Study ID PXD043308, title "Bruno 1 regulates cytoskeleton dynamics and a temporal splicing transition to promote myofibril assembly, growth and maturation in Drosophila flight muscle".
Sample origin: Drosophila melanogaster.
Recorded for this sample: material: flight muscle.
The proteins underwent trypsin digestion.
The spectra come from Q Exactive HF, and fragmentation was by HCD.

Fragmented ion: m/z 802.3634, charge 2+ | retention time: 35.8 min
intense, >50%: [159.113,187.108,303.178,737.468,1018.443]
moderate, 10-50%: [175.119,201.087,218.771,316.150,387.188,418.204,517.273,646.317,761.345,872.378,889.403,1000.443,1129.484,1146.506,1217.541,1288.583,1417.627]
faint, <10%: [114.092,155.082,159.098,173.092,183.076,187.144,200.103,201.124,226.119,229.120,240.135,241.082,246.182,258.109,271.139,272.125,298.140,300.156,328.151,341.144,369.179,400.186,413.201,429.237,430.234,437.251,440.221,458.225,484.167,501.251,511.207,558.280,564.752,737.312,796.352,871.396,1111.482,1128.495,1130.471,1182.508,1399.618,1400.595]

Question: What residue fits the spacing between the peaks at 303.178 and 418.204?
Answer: gap=115.026; residue=aspartate (D); residue mass=115.027

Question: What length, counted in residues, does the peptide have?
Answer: Residues: 15.

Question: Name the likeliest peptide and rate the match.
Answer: SVEAAQEQDEVDGAR
Match confidence: near certain
Close rivals: nothing close

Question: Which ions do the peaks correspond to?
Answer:
mz,ion
175.119,y1+ +R
303.178,y3+ +GA
418.204,y4+ +D
517.273,y5+ +V
646.317,y6+ +E
761.345,y7+ +D
889.403,y8+ +Q
1018.443,y9+ +E
1146.506,y10+ +Q
1217.541,y11+ +A
1288.583,y12+ +A
1417.627,y13+ +E
187.108,b2+ +SV
316.150,b3+ +E
387.188,b4+ +A
458.225,b5+ +A
871.396,y8-H2O+
872.378,y8-NH3+
1000.443,y9-H2O+
1128.495,y10-H2O+
1129.484,y10-NH3+
564.752,y10-H2O++
1399.618,y13-H2O+
1400.595,y13-NH3+
298.140,b3-H2O+
369.179,b4-H2O+
159.113,a2+
173.092,EA-CO internal
183.076,EA-H2O internal
200.103,AQ internal
201.087,EA internal
201.124,VE-CO internal
229.120,VE internal
258.109,QE internal
271.139,AAQ internal
272.125,EAA internal
300.156,VEA internal
400.186,EAAQ internal

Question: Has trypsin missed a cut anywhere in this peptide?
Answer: No missed cleavages.

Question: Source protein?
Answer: Uncharacterized protein, isoform H (CG17926, M9NFP8), residues 1842 to 1856 (other genes whose proteins hold it: 4).

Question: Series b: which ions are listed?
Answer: b2, b3, b4 and b5.